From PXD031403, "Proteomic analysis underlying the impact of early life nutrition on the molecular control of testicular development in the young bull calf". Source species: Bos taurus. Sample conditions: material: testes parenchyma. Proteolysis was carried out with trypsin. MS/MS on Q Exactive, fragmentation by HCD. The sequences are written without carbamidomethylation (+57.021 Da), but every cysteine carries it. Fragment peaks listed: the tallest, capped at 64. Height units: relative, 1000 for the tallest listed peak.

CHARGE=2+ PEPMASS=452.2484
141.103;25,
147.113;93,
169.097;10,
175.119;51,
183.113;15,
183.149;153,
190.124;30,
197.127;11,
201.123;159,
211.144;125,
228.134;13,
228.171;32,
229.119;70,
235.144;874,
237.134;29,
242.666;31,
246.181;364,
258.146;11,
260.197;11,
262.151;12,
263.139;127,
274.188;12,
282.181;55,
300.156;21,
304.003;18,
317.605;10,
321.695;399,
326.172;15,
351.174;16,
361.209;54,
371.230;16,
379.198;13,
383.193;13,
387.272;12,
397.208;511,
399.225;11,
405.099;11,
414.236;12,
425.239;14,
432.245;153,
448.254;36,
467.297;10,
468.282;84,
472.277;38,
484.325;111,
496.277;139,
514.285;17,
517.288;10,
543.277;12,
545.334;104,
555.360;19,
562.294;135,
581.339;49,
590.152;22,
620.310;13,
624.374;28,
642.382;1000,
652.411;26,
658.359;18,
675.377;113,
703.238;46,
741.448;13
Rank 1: DLLNSVSR - high, 90%
Modified residues: none | Elemental formula: C37H66N12O14 | Monoisotopic mass: 902.4821 Da | Matched intensity: 10% | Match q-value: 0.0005 | Observed mass: 902.482 Da | Order not fixed by the main ion series: D1-L2
Peak annotations: 175.119 y1 | 201.123 a2 | 229.119 b2 | 262.151 y2 | 448.254 y4 | 543.277 b5 | 562.294 y5 | 675.377 y6